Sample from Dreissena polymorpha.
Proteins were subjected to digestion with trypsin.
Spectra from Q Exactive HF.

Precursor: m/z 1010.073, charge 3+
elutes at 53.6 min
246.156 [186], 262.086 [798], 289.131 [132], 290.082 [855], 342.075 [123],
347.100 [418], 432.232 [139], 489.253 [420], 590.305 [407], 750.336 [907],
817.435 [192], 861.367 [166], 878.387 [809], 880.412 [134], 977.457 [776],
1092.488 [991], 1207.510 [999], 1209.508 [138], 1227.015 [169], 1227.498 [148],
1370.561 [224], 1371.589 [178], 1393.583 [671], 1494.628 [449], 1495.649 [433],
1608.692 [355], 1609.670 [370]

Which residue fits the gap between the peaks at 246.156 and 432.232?
A difference of 186.076 is observed; it matches tryptophan (W), residue mass 186.079.

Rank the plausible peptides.
- C(+57.02)EGNDGGGGAQEC(+57.02)KNTWDDVQC(+57.02)TGWAR - 99%

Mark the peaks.
246.156 [y2], 262.086 [a2], 289.131 [int C(+57.02)K], 290.082 [b2], 347.100 [b3], 432.232 [y3], 489.253 [y4], 590.305 [y5], 750.336 [y6], 861.367 [y7-NH3], 878.387 [y7], 977.457 [y8], 1092.488 [y9], 1207.510 [y10], 1227.015 [y22²⁺], 1393.583 [y11], 1494.628 [y12], 1608.692 [y13]

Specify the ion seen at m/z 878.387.
The m/z 878.387 peak is y7, meaning the last 7 residues (QCTGWAR), charge 1+.

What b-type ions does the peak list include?
b2 and b3.